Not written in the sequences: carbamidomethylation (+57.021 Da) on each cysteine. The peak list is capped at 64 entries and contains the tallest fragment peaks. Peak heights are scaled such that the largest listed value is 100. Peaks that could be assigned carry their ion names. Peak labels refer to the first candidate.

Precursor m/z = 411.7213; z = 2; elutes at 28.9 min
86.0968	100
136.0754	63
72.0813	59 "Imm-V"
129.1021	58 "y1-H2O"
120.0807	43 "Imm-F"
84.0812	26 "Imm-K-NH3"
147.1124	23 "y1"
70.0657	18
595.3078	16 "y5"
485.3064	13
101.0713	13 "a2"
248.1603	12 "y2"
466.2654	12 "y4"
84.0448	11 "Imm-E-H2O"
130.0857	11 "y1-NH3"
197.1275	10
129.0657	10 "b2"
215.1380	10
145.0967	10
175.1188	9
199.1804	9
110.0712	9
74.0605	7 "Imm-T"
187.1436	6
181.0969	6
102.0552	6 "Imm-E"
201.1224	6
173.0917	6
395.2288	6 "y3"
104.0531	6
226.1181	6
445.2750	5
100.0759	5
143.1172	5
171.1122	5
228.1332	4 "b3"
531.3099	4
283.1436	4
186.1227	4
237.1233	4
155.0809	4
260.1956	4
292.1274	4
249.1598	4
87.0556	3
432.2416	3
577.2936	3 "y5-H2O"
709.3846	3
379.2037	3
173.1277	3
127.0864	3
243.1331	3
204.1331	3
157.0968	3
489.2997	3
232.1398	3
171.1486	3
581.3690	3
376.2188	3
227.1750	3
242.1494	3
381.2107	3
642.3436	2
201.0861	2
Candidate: AGVEAFTK
Conf.: 0.99
Formula: C37H59N9O12
Calculated monoisotopic mass: 821.4283 Da
Error: -0.3 ppm
Matched intensity: 45%
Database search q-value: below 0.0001

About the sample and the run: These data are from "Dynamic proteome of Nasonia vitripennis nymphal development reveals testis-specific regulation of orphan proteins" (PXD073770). The sample is from Nasonia vitripennis. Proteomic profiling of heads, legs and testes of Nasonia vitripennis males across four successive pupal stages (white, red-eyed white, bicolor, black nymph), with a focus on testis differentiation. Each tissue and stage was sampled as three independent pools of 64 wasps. Protease: trypsin. The data come from Q Exactive HF.